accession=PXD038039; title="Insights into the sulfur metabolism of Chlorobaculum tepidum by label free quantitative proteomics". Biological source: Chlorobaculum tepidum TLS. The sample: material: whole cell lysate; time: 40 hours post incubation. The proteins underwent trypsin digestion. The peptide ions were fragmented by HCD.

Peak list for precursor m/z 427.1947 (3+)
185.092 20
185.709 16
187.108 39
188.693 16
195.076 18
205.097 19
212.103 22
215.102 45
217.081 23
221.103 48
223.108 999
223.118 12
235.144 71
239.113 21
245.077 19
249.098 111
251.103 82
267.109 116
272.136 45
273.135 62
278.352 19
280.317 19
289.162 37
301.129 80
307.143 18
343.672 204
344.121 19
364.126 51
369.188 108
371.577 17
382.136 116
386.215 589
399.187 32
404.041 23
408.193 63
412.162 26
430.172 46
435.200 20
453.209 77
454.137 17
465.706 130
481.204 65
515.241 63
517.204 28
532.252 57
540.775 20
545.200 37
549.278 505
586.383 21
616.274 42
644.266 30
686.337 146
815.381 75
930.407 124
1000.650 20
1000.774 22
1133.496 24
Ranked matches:
1) SYVDEHYPNR - 99%
Modifications: none
Elemental formula: C56H78N16O19
Matched intensity: 86%
Bonds covered: 7 of 9
From protein: Maltokinase (treS, Q8KAR7)
Position in protein: 240-249
Precursor neutral mass: 1278.562 Da
Fragment assignments:
int. VD-CO	187.108
int. PN	212.103
int. VD	215.102
int. DE-CO	217.081
a2	223.108
int. EH-CO	239.113
int. DE	245.077
int. EH-H2O	249.098
b2	251.103
int. EH	267.109
y2-NH3	272.136
int. HY-CO	273.135
y2	289.162
int. HY	301.129
y5^2+	343.672
int. DEH-H2O	364.126
y3-NH3	369.188
int. DEH	382.136
y3	386.215
y6-H2O^2+	399.187
y6^2+	408.193
int. EHY-H2O	412.162
int. EHY	430.172
y7^2+	465.706
int. VDEH	481.204
y8^2+	515.241
y4-NH3	532.252
int. DEHY	545.200
y4	549.278
y5	686.337
y6	815.381
y7	930.407